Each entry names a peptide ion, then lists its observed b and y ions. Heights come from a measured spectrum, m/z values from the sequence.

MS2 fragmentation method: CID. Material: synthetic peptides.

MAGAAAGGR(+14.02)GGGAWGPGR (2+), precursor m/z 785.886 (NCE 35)
232.140	1	y2
260.106	10	b3
329.193	12	y3
331.143	21	b4
386.215	20	y4
402.181	6	b5
407.703	1	b10++
436.214	1	b11++
464.725	2	b12++
473.218	4	b6
492.760	8	y10++
500.243	5	b13++
521.271	5	y11++
530.239	7	b7
549.781	10	y12++
572.294	20	y5
585.300	10	y13++
587.261	7	b8
593.283	4	b14++
620.818	22	y14++
621.793	6	b15++
643.331	10	y6
656.337	15	y15++
670.320	8	b16++
684.848	20	y16++
698.831	4	b17++
700.353	14	y7
720.366	12	y17++
757.377	87	b9
814.399	100	b10
871.420	11	b11
928.442	12	b12
984.512	4	y10
999.479	27	b13
1041.534	3	y11
1098.555	5	y12
1169.592	5	y13
1185.558	43	b14
1240.629	10	y14
1242.580	43	b15
1339.632	1	b16
1368.688	3	y16
1396.654	19	b17

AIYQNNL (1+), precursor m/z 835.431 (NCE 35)
348.192	3	b3
360.188	8	y3
476.250	11	b4
488.246	19	y4
590.293	28	b5
651.310	100	y5
704.336	48	b6

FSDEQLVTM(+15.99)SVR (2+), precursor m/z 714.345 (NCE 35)
235.108	2	b2
274.187	4	y2
350.135	4	b3
361.219	15	y3
475.260	1	y8++
479.177	7	b4
508.255	14	y4
597.295	4	y10++
607.236	14	b5
609.302	100	y5
640.811	3	y11++
708.371	32	y6
720.320	3	b6
819.388	43	b7
821.455	38	y7
920.436	7	b8
949.514	22	y8
1067.471	13	b9
1078.556	5	y9
1154.503	5	b10
1193.583	6	y10
1253.572	6	b11

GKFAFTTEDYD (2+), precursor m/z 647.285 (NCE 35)
186.124	3	b2
297.108	19	y2
333.192	4	b3
377.200	1	b7++
404.229	41	b4
412.135	11	y3
441.721	1	b8++
499.235	2	b9++
541.178	15	y4
551.298	100	b5
580.767	50	b10++
618.775	4	y10++
652.345	10	b6
743.273	80	y6
753.393	21	b7
882.436	31	b8
890.341	56	y7
961.379	7	y8
997.463	40	b9
1108.447	16	y9
1160.526	22	b10

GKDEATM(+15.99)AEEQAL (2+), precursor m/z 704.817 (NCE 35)
203.139	2	y2
331.198	4	y3
430.193	2	b4
460.240	10	y4
475.200	1	b9++
501.230	2	b5
539.721	8	b10++
589.283	10	y5
602.278	12	b6
603.751	47	b11++
639.269	100	b12++
660.320	18	y6
676.306	4	y12++
749.313	21	b7
807.355	6	y7
820.351	18	b8
908.403	1	y8
949.393	37	b9
1078.436	17	b10
1206.494	8	b11

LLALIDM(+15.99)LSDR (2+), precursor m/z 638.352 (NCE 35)
227.175	20	b2
290.146	11	y2
298.213	35	b3
376.666	3	y6++
377.178	21	y3
411.297	41	b4
433.208	5	y7++
489.750	3	y8++
490.262	17	y4
524.381	31	b5
525.268	49	y9++
581.810	9	y10++
752.324	100	y6
786.443	10	b7
865.408	92	y7
899.527	19	b8
978.492	37	y8
986.559	11	b9
1049.530	57	y9
1101.586	4	b10
1162.614	2	y10

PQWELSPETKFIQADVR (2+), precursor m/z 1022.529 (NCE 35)
389.214	2	y3
412.198	7	b3
460.251	2	y4
539.306	2	y9++
541.241	12	b4
588.310	9	y5
652.354	2	y11++
654.325	7	b5
695.870	2	y12++
701.394	9	y6
741.357	12	b6
752.412	4	y13++
816.933	2	y14++
838.409	4	b7
848.462	19	y7
885.938	4	b15++
909.973	33	y15++
935.473	2	b16++
967.452	7	b8
974.002	4	y16++
976.557	12	y8
1068.500	4	b9
1077.605	14	y9
1196.595	5	b10
1206.648	2	y10
1303.700	100	y11
1343.663	5	b11
1390.733	52	y12
1456.747	7	b12
1503.817	21	y13
1584.806	4	b13
1632.859	7	y14
1655.843	2	b14
1770.870	44	b15
1818.938	6	y15
1869.938	5	b16

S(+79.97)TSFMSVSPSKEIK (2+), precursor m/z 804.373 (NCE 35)
260.197	25	y2
269.053	3	b2
356.085	2	b3
389.239	5	y3
394.729	2	y7++
444.263	2	y8++
487.779	4	y9++
503.154	6	b4
517.334	4	y4
553.300	8	y10++
604.366	5	y5
610.257	6	b11++
626.834	40	y11++
634.194	3	b5
670.350	70	y12++
701.419	70	y6
721.226	87	b6
731.320	5	b13++
788.451	100	y7
820.295	2	b7
887.520	23	y8
907.327	3	b8
974.552	65	y9
1004.379	2	b9
1105.592	22	y10
1219.506	1	b11
1252.661	8	y11
1348.549	19	b12
1461.633	17	b13

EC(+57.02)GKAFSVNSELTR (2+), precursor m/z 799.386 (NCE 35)
389.251	9	y3
546.234	9	b5
605.325	9	y5
626.338	9	y11++
654.849	26	y12++
693.302	13	b6
719.368	35	y6
734.864	30	y13++
818.437	17	y7
905.469	83	y8
1052.537	91	y9
1123.574	100	y10
1308.691	9	y12

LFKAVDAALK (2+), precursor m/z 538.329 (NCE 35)
260.197	5	y2
261.160	7	b2
331.234	1	y3
373.216	2	b7++
389.255	13	b3
402.271	33	y4
408.253	63	y8++
408.734	21	b8++
460.292	17	b4
465.276	1	b9++
481.787	70	y9++
517.298	13	y5
559.360	6	b5
616.366	39	y6
674.387	23	b6
687.404	100	y7
745.424	1	b7
815.499	50	y8
816.461	26	b8
929.545	12	b9
962.567	4	y9

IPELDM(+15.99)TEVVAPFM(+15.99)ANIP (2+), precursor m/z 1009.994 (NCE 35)
805.391	63	y7
876.428	53	y8
945.423	11	b8
975.497	11	y9
1044.492	16	b9
1074.565	5	y10
1143.560	68	b10
1214.597	100	b11

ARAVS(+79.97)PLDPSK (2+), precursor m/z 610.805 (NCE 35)
228.146	3	b2
234.145	5	y2
299.183	2	b3
331.198	96	y3
388.197	7	b7++
398.251	9	b4
445.710	8	b8++
446.225	9	y4
494.237	2	b9++
497.236	1	y9++
537.753	3	b10++
559.309	1	y5
565.249	5	b5
575.287	5	y10++
656.361	28	y6
775.386	7	b7
823.360	6	y7
890.413	100	b8
922.428	3	y8
993.465	3	y9
1074.498	3	b10